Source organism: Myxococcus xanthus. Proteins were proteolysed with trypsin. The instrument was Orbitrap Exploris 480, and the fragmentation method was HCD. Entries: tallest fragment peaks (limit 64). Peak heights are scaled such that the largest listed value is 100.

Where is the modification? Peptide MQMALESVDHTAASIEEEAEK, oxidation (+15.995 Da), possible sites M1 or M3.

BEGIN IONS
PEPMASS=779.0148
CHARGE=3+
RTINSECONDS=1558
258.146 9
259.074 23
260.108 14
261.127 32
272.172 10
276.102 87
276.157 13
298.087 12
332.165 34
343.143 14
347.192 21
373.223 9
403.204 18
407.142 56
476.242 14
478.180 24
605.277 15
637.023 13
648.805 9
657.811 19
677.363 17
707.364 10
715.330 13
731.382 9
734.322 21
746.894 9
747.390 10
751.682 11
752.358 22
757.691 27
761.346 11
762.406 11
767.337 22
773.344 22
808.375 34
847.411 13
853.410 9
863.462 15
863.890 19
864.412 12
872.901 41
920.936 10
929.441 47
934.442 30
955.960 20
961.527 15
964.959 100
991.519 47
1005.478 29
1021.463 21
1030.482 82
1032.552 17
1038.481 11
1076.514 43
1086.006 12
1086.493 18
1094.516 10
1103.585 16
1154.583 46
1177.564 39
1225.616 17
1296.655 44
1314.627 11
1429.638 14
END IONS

Ion(s) b_2+ at 276.102, y_19++ at 1030.482 and y_20++ at 1094.516: match for M1, no match for M3. The residue carrying it is M1: M(+15.99)QMALESVDHTAASIEEEAEK.

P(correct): 90%
Fragment annotation:
258.15	y_2-H2O+
259.07	b_2-NH3+
260.11	internal-QM
276.10	b_2+
276.16	y_2+
343.14	b_3-CH4SO+
347.19	y_3+
407.14	b_3+
476.24	y_4+
478.18	b_4+
605.28	y_5+
648.81	y_12-H2O++
657.81	y_12++
715.33	y_13++
734.32	y_6+
757.69	precursor-CH4SO+++
773.34	precursor-NH3+++
808.38	y_15++
847.41	y_7+
863.89	y_16-H2O++
872.90	y_16++
920.94	y_17-NH3++
929.44	y_17++
934.44	y_8+
955.96	y_18-H2O++
964.96	y_18++
1005.48	y_9+
1021.46	b_19-H2O++
1030.48	y_19++
1076.51	y_10+
1086.01	y_20-NH3++
1094.52	y_20++
1177.56	y_11+
1314.63	y_12+
1429.64	y_13+